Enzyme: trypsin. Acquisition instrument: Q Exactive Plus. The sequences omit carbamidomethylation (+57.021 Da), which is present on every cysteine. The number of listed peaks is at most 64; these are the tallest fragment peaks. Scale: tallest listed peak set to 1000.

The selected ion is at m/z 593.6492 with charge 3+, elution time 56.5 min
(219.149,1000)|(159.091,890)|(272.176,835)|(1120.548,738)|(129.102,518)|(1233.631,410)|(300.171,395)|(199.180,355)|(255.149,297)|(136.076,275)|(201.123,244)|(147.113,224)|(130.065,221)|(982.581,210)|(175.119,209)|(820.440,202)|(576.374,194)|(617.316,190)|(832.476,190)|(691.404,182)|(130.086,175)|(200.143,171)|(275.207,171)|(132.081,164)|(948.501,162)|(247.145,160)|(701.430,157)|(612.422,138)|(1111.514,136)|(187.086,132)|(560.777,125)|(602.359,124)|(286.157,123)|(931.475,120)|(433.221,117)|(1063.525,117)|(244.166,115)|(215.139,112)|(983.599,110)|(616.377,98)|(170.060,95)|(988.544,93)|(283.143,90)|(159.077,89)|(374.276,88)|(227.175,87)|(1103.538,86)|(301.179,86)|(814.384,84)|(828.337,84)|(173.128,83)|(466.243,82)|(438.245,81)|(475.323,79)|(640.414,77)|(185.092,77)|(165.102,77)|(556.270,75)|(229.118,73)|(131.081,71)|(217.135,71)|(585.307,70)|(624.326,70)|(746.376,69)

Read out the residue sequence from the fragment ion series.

Precursor at m/z 593.6492 and 3+, hence neutral mass 1777.926 Da.

y ladder, read from the C-terminal end, beginning with water plus a proton (19.018):
y1 147.113: +128.095 = K
y2 275.207: +128.094 = K
y3 374.276: +99.069 = V
y4 475.323: +101.047 = T
y5 576.374: +101.051 = T
y6 691.404: +115.030 = D
y7 820.440: +129.036 = E
y8 948.501: +128.061 = Q
y9 1063.525: +115.024 = D
y10 1120.548: +57.023 = G
y11 1233.631: +113.083 = L/I
MH+ minus the last y ion: 545.30 = residues left unassigned

We read the b series from the N-terminus, starting from a proton (1.007):
b2 247.145: +246.138 = maybe F + V; order not shown
b3 433.221: +186.076 = W

From b 433.221, y 1233.631 and the neutral mass: 113.09 = L/I

So far the sequence reads [gap 246.138]WLLGDQEDTTVKK, with masses in place of the unread parts. Each L may be isoleucine.

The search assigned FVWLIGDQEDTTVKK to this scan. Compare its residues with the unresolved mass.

FV weighs 246.137, for the gap of 246.138.
Its calculated mass is 1777.925 Da, and the precursor gives 1777.926.

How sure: 0.99
Annotated peaks: 129.102 (y1-H2O+); 130.086 (y1-NH3+); 147.113 (y1+); 159.091 (imm W); 173.128 (internal TV-CO); 199.180 (internal LI-CO); 201.123 (internal TV); 219.149 (a2+); 227.175 (internal LI); 247.145 (b2+); 272.176 (internal WL-CO); 275.207 (y2+); 286.157 (internal VW); 300.171 (internal WL); 374.276 (y3+); 433.221 (b3+); 466.243 (y8-NH3++); 475.323 (y4+); 560.777 (y10++); 576.374 (y5+); 617.316 (y11++); 691.404 (y6+); 820.440 (y7+); 931.475 (y8-NH3+); 948.501 (y8+); 1063.525 (y9+); 1120.548 (y10+); 1233.631 (y11+)